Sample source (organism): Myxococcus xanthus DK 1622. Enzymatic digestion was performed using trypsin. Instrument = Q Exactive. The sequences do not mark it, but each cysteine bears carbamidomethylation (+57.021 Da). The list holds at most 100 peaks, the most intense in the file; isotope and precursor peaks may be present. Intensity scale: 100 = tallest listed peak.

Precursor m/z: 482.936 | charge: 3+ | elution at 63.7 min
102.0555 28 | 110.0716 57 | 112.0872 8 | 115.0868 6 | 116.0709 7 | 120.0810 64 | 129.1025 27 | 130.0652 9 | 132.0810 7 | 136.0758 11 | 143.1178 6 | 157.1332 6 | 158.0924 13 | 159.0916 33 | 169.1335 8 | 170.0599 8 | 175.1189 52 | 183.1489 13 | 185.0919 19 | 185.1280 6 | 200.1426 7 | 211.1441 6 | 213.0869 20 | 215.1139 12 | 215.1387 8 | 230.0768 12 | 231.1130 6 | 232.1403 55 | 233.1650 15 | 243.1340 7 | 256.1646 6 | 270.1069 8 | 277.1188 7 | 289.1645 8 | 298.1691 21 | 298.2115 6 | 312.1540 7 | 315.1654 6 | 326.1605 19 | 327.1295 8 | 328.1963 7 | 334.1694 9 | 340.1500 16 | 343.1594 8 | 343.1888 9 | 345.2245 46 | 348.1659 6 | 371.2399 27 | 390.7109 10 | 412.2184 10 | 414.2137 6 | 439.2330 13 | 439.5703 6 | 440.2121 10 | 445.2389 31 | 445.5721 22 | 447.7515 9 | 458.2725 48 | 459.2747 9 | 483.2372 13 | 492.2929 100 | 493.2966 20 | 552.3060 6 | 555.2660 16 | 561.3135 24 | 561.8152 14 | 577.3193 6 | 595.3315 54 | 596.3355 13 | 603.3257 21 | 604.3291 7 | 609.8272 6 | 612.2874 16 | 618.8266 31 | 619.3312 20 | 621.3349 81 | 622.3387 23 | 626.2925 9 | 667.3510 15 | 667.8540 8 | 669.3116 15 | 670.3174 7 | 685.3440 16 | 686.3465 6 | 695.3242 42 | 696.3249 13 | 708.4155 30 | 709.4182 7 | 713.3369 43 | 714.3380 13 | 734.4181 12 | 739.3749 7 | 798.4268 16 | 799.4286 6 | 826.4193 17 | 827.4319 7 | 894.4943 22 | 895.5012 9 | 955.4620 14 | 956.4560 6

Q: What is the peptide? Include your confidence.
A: LPDGGLWLHSPVR
Probability: 0.90

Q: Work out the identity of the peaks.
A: 110.0716: imm(H); 595.3315: y5; 175.1189: y1; 458.2725: y4; 159.0916: imm(W); 618.8266: y11²⁺; 445.2389: y12³⁺; 708.4155: y6; 371.2399: y3; 561.3135: y10²⁺; 894.4943: y7; 445.5721: y12³⁺ iso1; 298.1691: y5²⁺; 619.3312: y11²⁺ iso1; 667.3510: y12²⁺; 561.8152: y10²⁺ iso1; 596.3355: y5 iso1; 439.2330: y7-NH3²⁺; 158.0924: y1-NH3; 183.1489: a2; 230.0768: internal DGG; 440.2121: b5; 412.2184: a5; 626.2925: internal PDGGLW; 459.2747: y4 iso1; 895.5012: y7 iso1; 447.7515: y7²⁺; 343.1594: internal DGGL; 112.0872: imm(R-NH3); 289.1645: y5-H2O²⁺; 327.1295: internal PDGG; 270.1069: internal PDG; 667.8540: y12²⁺ iso1; 709.4182: y6 iso1; 739.3749: b7; 211.1441: b2; 577.3193: y5-H2O; 414.2137: internal GGLW; 609.8272: y11-H2O²⁺; 552.3060: y10-H2O²⁺
Further peaks fit a co-eluting peptide: WRPDGTLEFIGR, charge 3, m/z 482.92; its peaks: 232.1403: y2; 343.1888: b2; 345.2245: y3; 492.2929: y4; 555.2660: b4; 612.2874: b5; 621.3349: y5; 713.3369: b6; 734.4181: y6; 826.4193: b7; 955.4620: b8